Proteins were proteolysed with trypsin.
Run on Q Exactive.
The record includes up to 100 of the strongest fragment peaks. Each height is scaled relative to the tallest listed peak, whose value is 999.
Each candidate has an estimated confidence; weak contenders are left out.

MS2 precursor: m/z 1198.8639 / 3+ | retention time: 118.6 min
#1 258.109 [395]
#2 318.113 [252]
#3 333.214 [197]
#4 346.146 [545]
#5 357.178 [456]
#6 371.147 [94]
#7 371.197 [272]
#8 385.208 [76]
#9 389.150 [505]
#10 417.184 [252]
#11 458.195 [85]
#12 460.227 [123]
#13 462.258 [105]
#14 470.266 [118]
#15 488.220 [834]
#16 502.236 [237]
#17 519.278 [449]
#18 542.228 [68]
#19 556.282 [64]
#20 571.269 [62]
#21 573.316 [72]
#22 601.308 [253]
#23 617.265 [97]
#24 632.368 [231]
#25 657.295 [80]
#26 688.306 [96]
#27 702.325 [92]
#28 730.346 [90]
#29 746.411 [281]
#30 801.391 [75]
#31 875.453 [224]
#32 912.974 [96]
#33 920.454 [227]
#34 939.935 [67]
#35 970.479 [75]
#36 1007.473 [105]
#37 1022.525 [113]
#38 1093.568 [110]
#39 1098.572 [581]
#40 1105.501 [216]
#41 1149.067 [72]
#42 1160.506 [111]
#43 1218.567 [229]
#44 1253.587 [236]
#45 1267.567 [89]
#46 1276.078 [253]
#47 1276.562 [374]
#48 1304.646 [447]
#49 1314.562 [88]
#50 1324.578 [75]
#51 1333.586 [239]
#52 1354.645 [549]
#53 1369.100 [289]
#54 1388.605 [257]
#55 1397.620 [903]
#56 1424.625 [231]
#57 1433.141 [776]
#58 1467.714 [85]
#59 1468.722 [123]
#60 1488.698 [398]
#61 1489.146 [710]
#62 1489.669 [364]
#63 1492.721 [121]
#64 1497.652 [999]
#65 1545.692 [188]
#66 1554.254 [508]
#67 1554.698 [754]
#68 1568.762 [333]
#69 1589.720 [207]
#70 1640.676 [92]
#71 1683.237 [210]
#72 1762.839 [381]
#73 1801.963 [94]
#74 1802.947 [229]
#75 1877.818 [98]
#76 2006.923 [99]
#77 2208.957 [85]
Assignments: 333.214 (y3), 462.258 (y4), 519.278 (y5), 632.368 (y6), 746.411 (y7), 875.453 (y8), 1022.525 (y9), 1093.568 (y10), 1253.587 (y11), 1354.645 (y12), 1467.714 (y13), 1568.762 (y14), 1762.839 (y16), 2006.923 (y18), 2208.957 (y20), 1218.567 (y22²⁺), 1276.078 (y23²⁺), 1333.586 (y24²⁺), 1369.100 (y25²⁺), 1397.620 (y26²⁺), 1433.141 (y27²⁺), 1497.652 (y28²⁺), 1589.720 (y30²⁺), 346.146 (b3), 417.184 (b4), 488.220 (b5), 601.308 (b6), 730.346 (b7), 801.391 (b8), 1160.506 (y21-NH3²⁺), 1267.567 (y23-NH3²⁺), 1324.578 (y24-H2O²⁺), 1388.605 (y26-H2O²⁺), 1424.625 (y27-NH3²⁺), 1489.146 (y28-NH3²⁺), 1545.692 (y29-NH3²⁺), 460.227 (a5), 258.109 (int(DAA)), 318.113 (int(MDA)), 357.178 (int(ENL)), 371.197 (int(DAAI)), 385.208 (int(AAIE)), 389.150 (int(MDAA)), 458.195 (int(DDVQ)), 1468.722 (y13 M+1)
Best match: VMDAAIEAGADDVQSDEDGHTITC[+57.0215]AFENLGEVSK (firm)
Modified residues: carbamidomethylation on C24
Chemical formula: C148H232N40O60S2
Calculated monoisotopic mass: 3593.5774 Da
Precursor error: -2.1 ppm
Backbone bonds with an ion: 25 of 33
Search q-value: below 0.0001
Measured neutral mass: 3593.570 Da